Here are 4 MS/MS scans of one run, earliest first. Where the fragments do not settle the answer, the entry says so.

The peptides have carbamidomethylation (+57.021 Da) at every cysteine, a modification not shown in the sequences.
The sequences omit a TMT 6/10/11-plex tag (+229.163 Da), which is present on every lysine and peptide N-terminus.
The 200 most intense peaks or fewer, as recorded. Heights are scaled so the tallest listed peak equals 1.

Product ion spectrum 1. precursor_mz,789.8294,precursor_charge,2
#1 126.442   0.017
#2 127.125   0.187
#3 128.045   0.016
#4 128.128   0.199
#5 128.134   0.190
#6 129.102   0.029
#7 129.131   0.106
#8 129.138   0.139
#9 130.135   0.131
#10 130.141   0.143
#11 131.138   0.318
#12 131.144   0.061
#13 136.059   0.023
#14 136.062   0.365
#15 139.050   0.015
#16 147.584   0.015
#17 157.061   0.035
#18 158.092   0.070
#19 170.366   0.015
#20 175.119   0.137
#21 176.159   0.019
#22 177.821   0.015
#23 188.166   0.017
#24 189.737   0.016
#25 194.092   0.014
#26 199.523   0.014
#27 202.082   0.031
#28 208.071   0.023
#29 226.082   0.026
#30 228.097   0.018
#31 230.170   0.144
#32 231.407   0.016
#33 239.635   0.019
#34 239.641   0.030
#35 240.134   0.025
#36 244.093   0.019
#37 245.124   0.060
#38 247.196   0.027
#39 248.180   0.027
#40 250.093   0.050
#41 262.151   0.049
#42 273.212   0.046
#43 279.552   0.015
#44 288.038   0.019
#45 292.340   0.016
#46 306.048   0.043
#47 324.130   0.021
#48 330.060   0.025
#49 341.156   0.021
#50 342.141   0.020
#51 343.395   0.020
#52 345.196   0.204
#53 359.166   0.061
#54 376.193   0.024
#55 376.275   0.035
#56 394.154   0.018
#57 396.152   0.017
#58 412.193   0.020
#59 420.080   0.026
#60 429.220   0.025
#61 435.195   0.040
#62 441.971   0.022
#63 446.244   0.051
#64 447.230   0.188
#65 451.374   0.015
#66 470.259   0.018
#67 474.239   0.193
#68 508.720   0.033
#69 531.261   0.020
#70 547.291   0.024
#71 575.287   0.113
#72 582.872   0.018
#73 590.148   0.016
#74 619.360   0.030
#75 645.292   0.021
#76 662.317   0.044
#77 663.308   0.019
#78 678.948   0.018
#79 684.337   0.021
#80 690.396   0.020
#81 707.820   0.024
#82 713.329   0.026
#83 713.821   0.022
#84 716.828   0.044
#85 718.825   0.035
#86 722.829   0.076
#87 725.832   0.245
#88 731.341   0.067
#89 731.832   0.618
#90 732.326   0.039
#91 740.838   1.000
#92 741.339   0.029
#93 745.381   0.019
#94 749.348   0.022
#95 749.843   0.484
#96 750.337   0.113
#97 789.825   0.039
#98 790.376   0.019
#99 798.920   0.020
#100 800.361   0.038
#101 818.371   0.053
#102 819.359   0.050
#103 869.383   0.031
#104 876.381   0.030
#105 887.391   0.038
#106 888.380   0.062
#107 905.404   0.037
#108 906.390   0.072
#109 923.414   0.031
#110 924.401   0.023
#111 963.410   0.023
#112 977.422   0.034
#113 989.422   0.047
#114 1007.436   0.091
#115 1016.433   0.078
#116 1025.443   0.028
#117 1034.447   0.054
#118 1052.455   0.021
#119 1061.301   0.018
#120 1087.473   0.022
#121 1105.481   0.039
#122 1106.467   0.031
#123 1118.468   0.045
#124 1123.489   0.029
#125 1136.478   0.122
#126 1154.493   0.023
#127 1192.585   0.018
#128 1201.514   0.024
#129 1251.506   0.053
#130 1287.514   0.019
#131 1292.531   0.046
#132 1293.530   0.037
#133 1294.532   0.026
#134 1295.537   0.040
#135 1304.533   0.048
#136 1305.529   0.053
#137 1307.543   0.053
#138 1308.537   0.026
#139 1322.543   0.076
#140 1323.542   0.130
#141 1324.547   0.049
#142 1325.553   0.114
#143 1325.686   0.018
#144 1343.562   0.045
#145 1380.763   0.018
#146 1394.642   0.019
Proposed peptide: DETSSS[Phospho]SEANSR
Assignment confidence: 75%
Alternatives: DETSSSS[Phospho]EANSR (15%); DETSS[Phospho]SSEANSR (5%)
Same sequence; the site is what is uncertain.
Ions assigned under the best match: 175.119 is y1, 262.151 is y2, 376.193 is y3, 447.230 is y4, 663.308 is y6, 345.196 is b1, 474.239 is b2, 575.287 is b3, 662.317 is b4, 749.348 is b5, 158.092 is y1-NH3, 245.124 is y2-NH3, 359.166 is y3-NH3, 429.220 is y4-H2O, 645.292 is y6-H2O, 819.359 is y8-H3PO4, 906.390 is y9-H3PO4, 1007.436 is y10-H3PO4, 1136.478 is y11-H3PO4, 731.341 is b5-H2O, 818.371 is b6-H3PO4, 905.404 is b7-H3PO4, 1034.447 is b8-H3PO4, 1105.481 is b9-H3PO4, 446.244 is a2, 547.291 is a3, 740.838 is p-H3PO4^2, 789.825 is p^2, 202.082 is int. NS, 230.170 is cleaved tag, 127.125 is reporter, 128.128 is reporter, 128.134 is reporter, 129.131 is reporter, 129.138 is reporter, 130.135 is reporter, 130.141 is reporter, 131.138 is reporter, 131.144 is reporter, 741.339 is p-H3PO4^2 13C

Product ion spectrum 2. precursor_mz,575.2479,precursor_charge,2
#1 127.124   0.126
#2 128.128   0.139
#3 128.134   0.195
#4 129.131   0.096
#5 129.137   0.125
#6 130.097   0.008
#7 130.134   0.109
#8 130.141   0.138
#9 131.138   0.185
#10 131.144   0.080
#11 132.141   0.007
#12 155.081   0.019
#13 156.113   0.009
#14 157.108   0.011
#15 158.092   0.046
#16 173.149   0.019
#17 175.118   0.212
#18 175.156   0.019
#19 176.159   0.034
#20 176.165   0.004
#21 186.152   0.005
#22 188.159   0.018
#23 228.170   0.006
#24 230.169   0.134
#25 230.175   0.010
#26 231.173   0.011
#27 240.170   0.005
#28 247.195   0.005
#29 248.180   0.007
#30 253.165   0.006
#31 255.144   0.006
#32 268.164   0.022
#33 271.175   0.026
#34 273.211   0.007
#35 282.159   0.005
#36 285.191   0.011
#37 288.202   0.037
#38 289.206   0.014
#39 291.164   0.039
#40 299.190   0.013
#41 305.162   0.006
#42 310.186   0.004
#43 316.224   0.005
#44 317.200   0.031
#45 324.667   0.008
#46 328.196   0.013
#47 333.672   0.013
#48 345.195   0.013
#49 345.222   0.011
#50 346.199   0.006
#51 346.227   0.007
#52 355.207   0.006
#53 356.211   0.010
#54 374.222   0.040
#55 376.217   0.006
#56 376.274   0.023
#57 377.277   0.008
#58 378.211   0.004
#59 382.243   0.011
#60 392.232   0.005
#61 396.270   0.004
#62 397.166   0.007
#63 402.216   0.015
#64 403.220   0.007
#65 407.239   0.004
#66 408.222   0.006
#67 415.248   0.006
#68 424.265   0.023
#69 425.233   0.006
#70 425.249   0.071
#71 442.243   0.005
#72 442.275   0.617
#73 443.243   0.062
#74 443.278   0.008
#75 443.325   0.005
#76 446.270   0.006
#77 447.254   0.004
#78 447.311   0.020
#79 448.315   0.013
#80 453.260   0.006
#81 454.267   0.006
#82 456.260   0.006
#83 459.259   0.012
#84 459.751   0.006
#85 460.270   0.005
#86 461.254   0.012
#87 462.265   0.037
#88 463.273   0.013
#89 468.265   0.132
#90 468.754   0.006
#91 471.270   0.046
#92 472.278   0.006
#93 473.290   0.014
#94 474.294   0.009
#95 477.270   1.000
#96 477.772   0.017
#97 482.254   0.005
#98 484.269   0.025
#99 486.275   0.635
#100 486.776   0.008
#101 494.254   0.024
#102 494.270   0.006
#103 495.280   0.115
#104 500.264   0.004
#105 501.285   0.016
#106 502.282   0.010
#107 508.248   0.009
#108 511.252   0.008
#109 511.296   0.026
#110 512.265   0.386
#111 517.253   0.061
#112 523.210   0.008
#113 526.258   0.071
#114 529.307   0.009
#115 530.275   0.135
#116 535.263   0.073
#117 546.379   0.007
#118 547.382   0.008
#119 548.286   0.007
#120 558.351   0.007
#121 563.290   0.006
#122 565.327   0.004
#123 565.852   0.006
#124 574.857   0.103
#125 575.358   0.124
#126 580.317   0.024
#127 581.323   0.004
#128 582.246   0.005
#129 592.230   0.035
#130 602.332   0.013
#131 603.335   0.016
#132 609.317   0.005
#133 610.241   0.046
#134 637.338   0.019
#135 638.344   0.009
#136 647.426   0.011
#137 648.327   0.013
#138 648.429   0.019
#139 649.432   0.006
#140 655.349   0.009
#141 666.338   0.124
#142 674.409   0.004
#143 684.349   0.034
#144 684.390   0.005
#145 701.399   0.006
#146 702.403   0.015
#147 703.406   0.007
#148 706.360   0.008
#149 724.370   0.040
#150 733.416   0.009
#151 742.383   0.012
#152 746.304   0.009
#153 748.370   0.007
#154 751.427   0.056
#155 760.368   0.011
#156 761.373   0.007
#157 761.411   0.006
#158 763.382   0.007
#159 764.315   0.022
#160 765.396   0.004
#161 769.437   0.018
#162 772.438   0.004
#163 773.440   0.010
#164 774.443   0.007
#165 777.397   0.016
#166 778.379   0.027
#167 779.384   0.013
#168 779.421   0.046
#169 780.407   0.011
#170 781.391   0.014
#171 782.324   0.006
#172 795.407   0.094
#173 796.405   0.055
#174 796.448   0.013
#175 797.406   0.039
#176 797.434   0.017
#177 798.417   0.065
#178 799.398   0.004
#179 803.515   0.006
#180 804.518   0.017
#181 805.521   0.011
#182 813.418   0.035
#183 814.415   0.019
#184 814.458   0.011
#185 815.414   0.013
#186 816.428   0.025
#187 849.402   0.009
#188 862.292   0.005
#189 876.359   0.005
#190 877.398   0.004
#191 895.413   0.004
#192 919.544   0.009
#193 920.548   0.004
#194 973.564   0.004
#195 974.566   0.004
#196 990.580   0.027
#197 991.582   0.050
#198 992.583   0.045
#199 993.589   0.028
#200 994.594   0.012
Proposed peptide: SGS[Phospho]S[Phospho]PGLR
Assignment confidence: 98%
Alternatives: none
Calculated mass: 1148.4831 Da
Bonds covered: 6 of 7
Residues the ladder does not order: none
Ions assigned: 175.118 is y1, 288.202 is y2, 345.222 is y3, 442.275 is y4, 317.200 is b1, 374.222 is b2, 862.292 is b6, 157.108 is y1-H2O, 158.092 is y1-NH3, 271.175 is y2-NH3, 328.196 is y3-NH3, 424.265 is y4-H2O, 425.249 is y4-NH3, 511.296 is y5-H3PO4, 356.211 is b2-H2O, 443.243 is b3-H3PO4, 523.210 is b3-H2O, 610.241 is b4-H3PO4, 764.315 is b6-H3PO4, 877.398 is b7-H3PO4, 526.258 is p-H3PO4^2, 268.164 is int. PGL, 230.169 is cleaved tag, 127.124 is reporter, 128.128 is reporter, 128.134 is reporter, 129.131 is reporter, 129.137 is reporter, 130.134 is reporter, 130.141 is reporter, 131.138 is reporter, 131.144 is reporter, 132.141 is reporter 13C, 231.173 is cleaved tag 13C, 289.206 is y2 13C, 443.278 is y4 13C
Likely also present: DGVTVAK (2+), giving 376.274 is y1, 402.216 is b2, 447.311 is y2, 501.285 is b3, 546.379 is y3, 602.332 is b4, 647.426 is y4, 701.399 is b5, 772.438 is b6, 803.515 is y6

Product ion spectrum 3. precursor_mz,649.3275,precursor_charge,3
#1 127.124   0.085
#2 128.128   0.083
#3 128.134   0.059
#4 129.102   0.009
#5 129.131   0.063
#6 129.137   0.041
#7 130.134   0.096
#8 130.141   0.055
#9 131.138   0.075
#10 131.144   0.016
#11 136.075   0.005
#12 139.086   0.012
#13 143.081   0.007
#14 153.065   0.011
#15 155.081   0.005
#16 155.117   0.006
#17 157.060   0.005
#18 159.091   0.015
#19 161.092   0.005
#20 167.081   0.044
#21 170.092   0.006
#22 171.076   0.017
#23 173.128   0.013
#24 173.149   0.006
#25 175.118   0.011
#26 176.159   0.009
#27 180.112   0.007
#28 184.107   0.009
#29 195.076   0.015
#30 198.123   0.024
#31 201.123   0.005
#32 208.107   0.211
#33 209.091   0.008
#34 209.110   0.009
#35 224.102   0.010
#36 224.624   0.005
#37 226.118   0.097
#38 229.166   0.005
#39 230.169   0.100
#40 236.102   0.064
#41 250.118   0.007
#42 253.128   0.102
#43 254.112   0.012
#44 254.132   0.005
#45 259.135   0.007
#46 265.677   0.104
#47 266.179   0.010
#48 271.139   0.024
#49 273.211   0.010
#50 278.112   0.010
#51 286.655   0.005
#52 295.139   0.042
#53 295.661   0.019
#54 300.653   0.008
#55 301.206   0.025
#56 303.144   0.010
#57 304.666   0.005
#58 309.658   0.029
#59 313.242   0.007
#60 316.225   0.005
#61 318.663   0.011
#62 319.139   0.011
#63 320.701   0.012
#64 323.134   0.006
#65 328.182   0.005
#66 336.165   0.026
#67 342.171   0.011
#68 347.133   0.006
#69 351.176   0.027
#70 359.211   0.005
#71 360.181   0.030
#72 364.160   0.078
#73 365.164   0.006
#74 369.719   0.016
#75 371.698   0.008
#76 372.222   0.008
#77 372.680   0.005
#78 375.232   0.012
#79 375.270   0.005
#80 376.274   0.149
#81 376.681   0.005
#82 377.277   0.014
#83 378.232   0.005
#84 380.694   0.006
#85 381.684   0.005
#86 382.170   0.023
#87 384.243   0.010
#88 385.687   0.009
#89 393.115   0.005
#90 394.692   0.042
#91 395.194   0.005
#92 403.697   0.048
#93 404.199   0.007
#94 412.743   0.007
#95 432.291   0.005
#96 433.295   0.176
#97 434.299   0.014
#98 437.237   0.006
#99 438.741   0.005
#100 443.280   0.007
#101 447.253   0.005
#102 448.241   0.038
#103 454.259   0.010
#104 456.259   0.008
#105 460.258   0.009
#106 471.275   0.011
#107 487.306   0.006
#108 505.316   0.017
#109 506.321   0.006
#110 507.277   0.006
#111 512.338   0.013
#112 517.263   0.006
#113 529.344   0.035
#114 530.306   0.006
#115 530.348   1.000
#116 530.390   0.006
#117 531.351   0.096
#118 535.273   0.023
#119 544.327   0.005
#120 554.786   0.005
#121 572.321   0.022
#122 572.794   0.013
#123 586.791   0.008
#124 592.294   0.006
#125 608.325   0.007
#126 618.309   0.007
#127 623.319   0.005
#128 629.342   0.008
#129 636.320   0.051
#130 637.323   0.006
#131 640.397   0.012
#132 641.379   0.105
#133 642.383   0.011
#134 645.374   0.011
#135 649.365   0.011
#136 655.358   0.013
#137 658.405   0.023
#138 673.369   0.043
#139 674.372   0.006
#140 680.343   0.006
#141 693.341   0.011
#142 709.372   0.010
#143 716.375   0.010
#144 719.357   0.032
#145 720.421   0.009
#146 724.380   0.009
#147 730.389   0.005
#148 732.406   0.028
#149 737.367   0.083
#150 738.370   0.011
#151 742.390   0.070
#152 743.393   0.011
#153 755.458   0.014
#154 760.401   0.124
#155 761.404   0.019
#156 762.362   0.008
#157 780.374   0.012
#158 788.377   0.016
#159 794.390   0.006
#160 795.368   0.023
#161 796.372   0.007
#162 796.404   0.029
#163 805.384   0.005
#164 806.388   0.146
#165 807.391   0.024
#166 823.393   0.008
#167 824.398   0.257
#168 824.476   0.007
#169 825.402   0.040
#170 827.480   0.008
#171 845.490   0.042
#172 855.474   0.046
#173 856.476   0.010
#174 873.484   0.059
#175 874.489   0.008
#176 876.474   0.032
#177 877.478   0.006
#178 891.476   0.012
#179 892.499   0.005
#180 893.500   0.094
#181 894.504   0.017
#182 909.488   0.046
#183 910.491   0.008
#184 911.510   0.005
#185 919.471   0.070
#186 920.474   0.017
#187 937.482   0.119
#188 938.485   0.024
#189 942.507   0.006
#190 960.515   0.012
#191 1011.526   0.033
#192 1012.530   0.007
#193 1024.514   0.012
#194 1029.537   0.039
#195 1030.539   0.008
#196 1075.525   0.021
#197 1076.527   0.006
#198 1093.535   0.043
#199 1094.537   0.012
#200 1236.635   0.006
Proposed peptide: AM[Oxidation]STTSISS[Phospho]PQPGK
Assignment confidence: 95%
Alternatives: none
Calculated mass: 1944.9633 Da
Bonds covered: 13 of 13
Residues the ladder does not order: none
Ions assigned: 376.274 is y1, 433.295 is y2, 530.348 is y3, 265.677 is y3^2, 658.405 is y4, 755.458 is y5, 378.232 is y5^2, 823.393 is y13^2, 301.206 is b1, 448.241 is b2, 535.273 is b3, 636.320 is b4, 737.367 is b5, 824.398 is b6, 937.482 is b7, 1024.514 is b8, 512.338 is y3-H2O, 640.397 is y4-H2O, 641.379 is y4-NH3, 369.719 is y5-NH3^2, 824.476 is y6-H3PO4, 412.743 is y6-H3PO4^2, 911.510 is y7-H3PO4, 456.259 is y7-H3PO4^2, 384.243 is b2-CH4SO, 471.275 is b3-CH4SO, 517.263 is b3-H2O, 572.321 is b4-CH4SO, 618.309 is b4-H2O, 673.369 is b5-CH4SO, 719.357 is b5-H2O, 760.401 is b6-CH4SO, 806.388 is b6-H2O, 873.484 is b7-CH4SO, 919.471 is b7-H2O, 960.515 is b8-CH4SO, 1093.535 is b9-H3PO4, 273.211 is a1, 507.277 is a3, 608.325 is a4, 709.372 is a5, 796.404 is a6, 909.488 is a7, 155.081 is int. PG, 173.128 is int. SI-CO, 198.123 is int. PQ-CO, 201.123 is int. SI, 226.118 is int. PQ, 393.115 is int. S[Phospho]PQ, 230.169 is cleaved tag, 127.124 is reporter, 128.128 is reporter, 128.134 is reporter, 129.131 is reporter, 129.137 is reporter, 130.134 is reporter, 130.141 is reporter, 131.138 is reporter, 131.144 is reporter, 266.179 is y3^2 13C, 377.277 is y1 13C, 434.299 is y2 13C, 531.351 is y3 13C, 637.323 is b4 13C, 642.383 is y4-NH3 13C, 674.372 is b5-CH4SO 13C, 738.370 is b5 13C, 761.404 is b6-CH4SO 13C, 807.391 is b6-H2O 13C, 825.402 is b6 13C, 874.489 is b7-CH4SO 13C, 910.491 is a7 13C, 920.474 is b7-H2O 13C, 938.485 is b7 13C, 1094.537 is b9-H3PO4 13C

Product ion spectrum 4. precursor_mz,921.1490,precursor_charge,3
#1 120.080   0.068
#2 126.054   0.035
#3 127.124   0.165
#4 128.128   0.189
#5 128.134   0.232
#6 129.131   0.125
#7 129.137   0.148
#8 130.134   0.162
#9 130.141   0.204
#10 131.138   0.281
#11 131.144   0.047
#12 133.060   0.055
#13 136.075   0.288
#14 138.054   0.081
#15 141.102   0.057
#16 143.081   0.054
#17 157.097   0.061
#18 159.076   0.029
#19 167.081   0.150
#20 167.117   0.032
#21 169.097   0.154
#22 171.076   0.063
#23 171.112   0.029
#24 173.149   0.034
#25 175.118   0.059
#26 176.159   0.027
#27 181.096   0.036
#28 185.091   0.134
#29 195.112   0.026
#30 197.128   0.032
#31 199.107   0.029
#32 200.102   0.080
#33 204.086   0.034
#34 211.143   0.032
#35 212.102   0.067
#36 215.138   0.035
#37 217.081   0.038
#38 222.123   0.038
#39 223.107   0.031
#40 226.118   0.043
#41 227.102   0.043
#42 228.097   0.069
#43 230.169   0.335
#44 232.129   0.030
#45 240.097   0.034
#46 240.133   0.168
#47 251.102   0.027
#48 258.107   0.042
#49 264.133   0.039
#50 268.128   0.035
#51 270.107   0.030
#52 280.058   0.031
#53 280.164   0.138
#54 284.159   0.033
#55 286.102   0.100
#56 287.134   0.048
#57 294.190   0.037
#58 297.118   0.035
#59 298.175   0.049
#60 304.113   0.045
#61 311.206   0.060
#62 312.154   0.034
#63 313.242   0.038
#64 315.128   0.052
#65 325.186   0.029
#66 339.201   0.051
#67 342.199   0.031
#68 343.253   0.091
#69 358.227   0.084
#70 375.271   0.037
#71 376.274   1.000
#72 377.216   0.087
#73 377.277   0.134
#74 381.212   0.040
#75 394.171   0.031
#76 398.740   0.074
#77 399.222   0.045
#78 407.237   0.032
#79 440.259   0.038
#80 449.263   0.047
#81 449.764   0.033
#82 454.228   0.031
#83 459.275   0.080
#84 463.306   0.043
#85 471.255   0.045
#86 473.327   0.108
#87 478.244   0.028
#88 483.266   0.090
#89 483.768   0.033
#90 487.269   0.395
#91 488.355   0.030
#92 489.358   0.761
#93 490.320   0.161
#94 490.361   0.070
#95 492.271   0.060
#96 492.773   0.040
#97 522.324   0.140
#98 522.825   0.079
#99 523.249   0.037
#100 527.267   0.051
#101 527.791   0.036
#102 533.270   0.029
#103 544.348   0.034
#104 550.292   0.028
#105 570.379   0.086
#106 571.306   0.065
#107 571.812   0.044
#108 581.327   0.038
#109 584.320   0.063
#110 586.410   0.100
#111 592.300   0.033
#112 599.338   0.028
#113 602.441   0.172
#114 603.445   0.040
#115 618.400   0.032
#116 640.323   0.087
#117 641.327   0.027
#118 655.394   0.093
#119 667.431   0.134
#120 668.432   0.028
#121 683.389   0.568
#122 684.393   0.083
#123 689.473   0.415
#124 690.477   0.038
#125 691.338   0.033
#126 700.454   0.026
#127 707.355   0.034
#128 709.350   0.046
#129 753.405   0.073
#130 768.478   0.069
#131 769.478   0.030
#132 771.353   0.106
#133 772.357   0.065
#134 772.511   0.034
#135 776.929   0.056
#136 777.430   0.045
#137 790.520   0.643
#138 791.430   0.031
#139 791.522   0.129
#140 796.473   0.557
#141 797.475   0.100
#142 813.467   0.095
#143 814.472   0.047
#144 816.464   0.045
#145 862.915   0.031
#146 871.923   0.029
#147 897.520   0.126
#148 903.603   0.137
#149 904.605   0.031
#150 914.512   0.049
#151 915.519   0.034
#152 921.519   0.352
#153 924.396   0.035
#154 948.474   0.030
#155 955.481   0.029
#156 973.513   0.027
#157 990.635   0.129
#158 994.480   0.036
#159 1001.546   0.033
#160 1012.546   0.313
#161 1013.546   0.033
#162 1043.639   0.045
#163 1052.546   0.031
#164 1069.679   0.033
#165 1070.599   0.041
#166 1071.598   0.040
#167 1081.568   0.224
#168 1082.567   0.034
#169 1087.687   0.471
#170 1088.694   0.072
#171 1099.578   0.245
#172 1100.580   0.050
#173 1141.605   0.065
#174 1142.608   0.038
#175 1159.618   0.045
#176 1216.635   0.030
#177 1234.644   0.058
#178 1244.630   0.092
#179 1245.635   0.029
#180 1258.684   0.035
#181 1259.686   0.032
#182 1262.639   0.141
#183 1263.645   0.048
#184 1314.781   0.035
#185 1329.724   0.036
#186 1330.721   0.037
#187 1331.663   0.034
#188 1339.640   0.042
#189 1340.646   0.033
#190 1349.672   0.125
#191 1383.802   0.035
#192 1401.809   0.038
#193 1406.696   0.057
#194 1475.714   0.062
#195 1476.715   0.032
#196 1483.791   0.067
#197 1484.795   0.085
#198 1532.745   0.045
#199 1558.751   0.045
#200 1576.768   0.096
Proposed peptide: QEPVITDSYSGST[Phospho]PSITSLIK
Assignment confidence: 50%
Alternatives: QEPVITDSYSGS[Phospho]TPSITSLIK (45%)
Same sequence; the site is what is uncertain.
Ions assigned under the best match: 376.274 is y1, 489.358 is y2, 602.441 is y3, 689.473 is y4, 790.520 is y5, 903.603 is y6, 990.635 is y7, 1087.687 is y8, 544.348 is y8^2, 358.227 is b1, 487.269 is b2, 584.320 is b3, 683.389 is b4, 796.473 is b5, 897.520 is b6, 1012.546 is b7, 1099.578 is b8, 1262.639 is b9, 1349.672 is b10, 1406.696 is b11, 772.511 is y5-H2O, 1069.679 is y8-H2O, 1314.781 is y11-H3PO4, 1401.809 is y12-H3PO4, 1081.568 is b8-H2O, 1244.630 is b9-H2O, 1331.663 is b10-H2O, 1475.714 is b12-H2O, 1576.768 is b13-H3PO4, 459.275 is a2, 655.394 is a4, 768.478 is a5, 1234.644 is a9, 157.097 is int. PS-CO, 167.081 is int. PS-H2O, 185.091 is int. PS, 197.128 is int. PV, 199.107 is int. EP-CO, 215.138 is int. IT, 217.081 is int. TD, 223.107 is int. SY-CO, 227.102 is int. EP, 251.102 is int. SY, 280.164 is int. PSI-H2O, 286.102 is int. TDS-H2O, 298.175 is int. PSI, 304.113 is int. TDS, 399.222 is int. PSIT, 599.338 is int. PSITSL, 136.075 is imm. Y, 230.169 is cleaved tag, 127.124 is reporter, 128.128 is reporter, 128.134 is reporter, 129.131 is reporter, 129.137 is reporter, 130.134 is reporter, 130.141 is reporter, 131.138 is reporter, 131.144 is reporter, 377.277 is y1 13C, 490.361 is y2 13C, 603.445 is y3 13C, 684.393 is b4 13C, 690.477 is y4 13C, 769.478 is a5 13C, 791.522 is y5 13C, 797.475 is b5 13C, 904.605 is y6 13C, 1013.546 is b7 13C, 1082.567 is b8-H2O 13C, 1088.694 is y8 13C, 1100.580 is b8 13C, 1245.635 is b9-H2O 13C, 1263.645 is b9 13C, 1476.715 is b12-H2O 13C

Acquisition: Species: Homo sapiens. The study compares the proteome and phosphoproteome of the K562 chronic myeloid leukemia cell line with an imatinib-resistant derivative (ImR), cultured with or without imatinib, to find mediators of tyrosine kinase inhibitor resistance. Further TMT plexes compare ImR cells with LIN28A shRNA knockdown against scrambled control, and K562 cells overexpressing LIN28A against empty vector. Each run is a high-pH fraction of one multiplexed TMT-11plex pool, so conditions are mixed within each run. Recorded for this sample: material: cells; medium: IMDM with GlutaMAX and 10% fetal bovine serum; extract: pSer/pThr phosphopeptides (Ti4+-IMAC). The digesting enzyme was trypsin. Acquisition details: instrument Q Exactive Plus, fragmentation HCD.